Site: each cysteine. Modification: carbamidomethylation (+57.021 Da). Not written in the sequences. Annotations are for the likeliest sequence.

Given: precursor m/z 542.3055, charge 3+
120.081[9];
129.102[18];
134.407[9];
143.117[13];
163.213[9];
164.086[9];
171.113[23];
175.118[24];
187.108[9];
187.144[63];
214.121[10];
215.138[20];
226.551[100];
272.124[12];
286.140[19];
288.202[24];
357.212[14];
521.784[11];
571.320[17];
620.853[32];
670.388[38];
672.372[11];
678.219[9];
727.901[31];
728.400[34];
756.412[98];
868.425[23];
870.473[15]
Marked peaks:
175.118 → y1+
288.202 → y2+
521.784 → y8++
571.320 → y9++
620.853 → y10++
727.901 → y12++
756.412 → y13++
171.113 → b2+
286.140 → b3+
143.117 → a2+
272.124 → GDV internal
357.212 → VKE internal
728.400 → y12++ isotope
Putative peptide: IGDVVVKEDRPEIR
Chance of being right: 0.98
Runners-up: none in contention
PTMs: none
Formula: C70H121N21O23
Calculated mass: 1623.8944 Da
Mass error: +0.2 ppm
Share of listed intensity explained: 50%
Bonds covered: 8 of 13
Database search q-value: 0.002

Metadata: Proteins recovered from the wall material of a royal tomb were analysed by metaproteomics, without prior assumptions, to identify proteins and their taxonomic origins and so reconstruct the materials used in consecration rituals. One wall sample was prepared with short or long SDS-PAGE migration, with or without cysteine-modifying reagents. Experimental condition: material: tomb wall material. The enzyme used for digestion was trypsin. Measured on Orbitrap Exploris 480 (HCD).